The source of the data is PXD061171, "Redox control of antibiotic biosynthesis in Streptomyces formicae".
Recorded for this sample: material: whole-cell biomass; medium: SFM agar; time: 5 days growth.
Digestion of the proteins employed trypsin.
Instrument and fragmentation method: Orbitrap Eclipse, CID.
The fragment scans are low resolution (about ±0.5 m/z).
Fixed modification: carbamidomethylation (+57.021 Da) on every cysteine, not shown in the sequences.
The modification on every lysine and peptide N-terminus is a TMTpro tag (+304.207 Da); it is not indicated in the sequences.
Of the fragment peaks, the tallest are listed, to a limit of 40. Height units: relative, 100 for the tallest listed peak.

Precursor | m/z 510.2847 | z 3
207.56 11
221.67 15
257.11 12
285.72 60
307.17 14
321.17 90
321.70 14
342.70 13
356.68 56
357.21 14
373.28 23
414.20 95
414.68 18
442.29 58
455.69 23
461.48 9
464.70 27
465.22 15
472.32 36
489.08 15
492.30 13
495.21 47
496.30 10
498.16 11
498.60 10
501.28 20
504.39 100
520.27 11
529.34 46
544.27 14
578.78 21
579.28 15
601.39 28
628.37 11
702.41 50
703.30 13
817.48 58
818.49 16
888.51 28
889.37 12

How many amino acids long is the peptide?
It has 12 residues.

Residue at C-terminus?
Arginine, i.e. R.

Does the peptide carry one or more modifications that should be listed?
No, there is none to report.

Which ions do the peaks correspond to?
y3 (373.28) | y4 (472.32) | y5 (601.39) | y6 (702.41) | y7 (817.48) | y8 (888.51) | y11++ (544.27) | b1 (442.29) | b1++ (221.67) | b3++ (285.72) | b4++ (321.17) | b5++ (356.68) | b7++ (464.70) | b8++ (529.34) | b9++ (578.78) | b10++ (628.37) | y6-H2O++ (342.70) | b8-H2O++ (520.27) | b2++ or y2-NH3 (257.11) | b6++ or a1 (414.20) | p-H2O+++ (504.39) | y6 isotope (703.30) | y7 isotope (818.49) | y8 isotope (889.37)

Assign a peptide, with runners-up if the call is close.
HAGAADTEVVVR (confident, 99%)

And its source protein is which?
histidine kinase (KY5_0643c, A0A291Q1P7), residues 355 to 366.

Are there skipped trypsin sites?
It has none.

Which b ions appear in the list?
b1, b3, b4, b5, b7, b8, b9 and b10.